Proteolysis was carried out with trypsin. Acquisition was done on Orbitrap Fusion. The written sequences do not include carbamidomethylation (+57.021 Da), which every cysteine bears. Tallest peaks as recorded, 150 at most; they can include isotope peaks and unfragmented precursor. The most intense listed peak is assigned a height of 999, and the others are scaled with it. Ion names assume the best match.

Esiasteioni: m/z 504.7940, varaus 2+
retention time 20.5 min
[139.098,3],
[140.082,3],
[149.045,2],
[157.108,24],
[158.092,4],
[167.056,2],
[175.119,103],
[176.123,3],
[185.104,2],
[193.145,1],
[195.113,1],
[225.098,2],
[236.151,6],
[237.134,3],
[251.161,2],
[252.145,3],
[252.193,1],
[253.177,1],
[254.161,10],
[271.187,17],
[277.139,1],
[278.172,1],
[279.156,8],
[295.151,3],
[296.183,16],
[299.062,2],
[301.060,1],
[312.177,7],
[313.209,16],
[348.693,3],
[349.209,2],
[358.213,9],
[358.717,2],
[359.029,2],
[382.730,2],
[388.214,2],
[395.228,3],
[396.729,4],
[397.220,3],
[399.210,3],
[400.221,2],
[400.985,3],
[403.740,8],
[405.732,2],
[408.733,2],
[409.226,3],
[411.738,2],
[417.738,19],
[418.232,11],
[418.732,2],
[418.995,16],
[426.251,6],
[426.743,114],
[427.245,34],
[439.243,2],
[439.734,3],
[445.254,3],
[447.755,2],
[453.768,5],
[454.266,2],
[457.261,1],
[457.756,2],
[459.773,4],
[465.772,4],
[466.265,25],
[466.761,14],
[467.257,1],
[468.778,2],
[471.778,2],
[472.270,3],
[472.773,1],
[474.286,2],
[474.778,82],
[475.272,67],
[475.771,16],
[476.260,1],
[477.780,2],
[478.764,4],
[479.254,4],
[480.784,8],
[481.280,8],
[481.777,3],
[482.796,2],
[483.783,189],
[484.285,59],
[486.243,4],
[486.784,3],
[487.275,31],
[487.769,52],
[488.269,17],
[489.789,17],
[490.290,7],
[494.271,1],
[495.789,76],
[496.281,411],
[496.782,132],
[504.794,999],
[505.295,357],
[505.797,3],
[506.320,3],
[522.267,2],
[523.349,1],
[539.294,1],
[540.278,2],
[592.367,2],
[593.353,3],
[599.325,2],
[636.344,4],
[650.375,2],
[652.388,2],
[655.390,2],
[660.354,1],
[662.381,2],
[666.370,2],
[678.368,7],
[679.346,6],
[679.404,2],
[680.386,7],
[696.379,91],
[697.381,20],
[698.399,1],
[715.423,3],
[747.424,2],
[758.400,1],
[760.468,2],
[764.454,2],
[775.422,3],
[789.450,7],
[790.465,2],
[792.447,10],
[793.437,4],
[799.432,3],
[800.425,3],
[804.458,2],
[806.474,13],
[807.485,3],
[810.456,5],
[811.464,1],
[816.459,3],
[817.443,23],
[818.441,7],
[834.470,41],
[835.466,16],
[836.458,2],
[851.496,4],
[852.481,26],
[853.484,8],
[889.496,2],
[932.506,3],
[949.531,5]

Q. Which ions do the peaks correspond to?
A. y1 at 175.12 | y2 at 312.18 | y3 at 399.21 | y4 at 486.24 | y5 at 599.33 | y6 at 696.38 | y6(2+) at 348.69 | y7 at 852.48 | y7(2+) at 426.74 | b2 at 313.21 | b4 at 523.35 | b6(2+) at 349.21 | b7 at 834.47 | b7(2+) at 417.74 | y1-H2O at 157.11 | y1-NH3 at 158.09 | y2-NH3 at 295.15 | y6-H2O at 678.37 | y6-NH3 at 679.35 | y7-NH3(2+) at 418.23 | b2-NH3 at 296.18 | b5-H2O at 592.37 | b5-NH3 at 593.35 | b6-H2O at 679.40 | b6-NH3 at 680.39 | b7-H2O at 816.46 | b7-NH3 at 817.44 | b7-H2O(2+) at 408.73 | b7-NH3(2+) at 409.23 | a7 at 806.47 | precursor-H2O(2+) at 495.79 | precursor-NH3(2+) at 496.28 | precursor(2+) at 504.79 | SH internal at 225.10 | RP internal at 254.16 | PLSSH internal at 522.27 | y1 M+1 at 176.12 | y7-NH3(2+) M+1 at 418.73 | y7(2+) M+1 at 427.25 | precursor-NH3(2+) M+1 at 496.78 | precursor(2+) M+1 at 505.30 | precursor(2+) M+2 at 505.80 | y6 M+1 at 697.38 | a7 M+1 at 807.49 | b7-NH3 M+1 at 818.44 | b7 M+1 at 835.47 | y7 M+1 at 853.48

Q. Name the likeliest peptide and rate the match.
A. RRPLSSHR [probable, 95%]

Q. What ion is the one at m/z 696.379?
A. Ion y6 is the peak at m/z 696.379: the last 6 residues (PLSSHR), charge 1+.

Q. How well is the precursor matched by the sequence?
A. Using the theoretical m/z of 504.7941, one obtains an error of -0.2 ppm.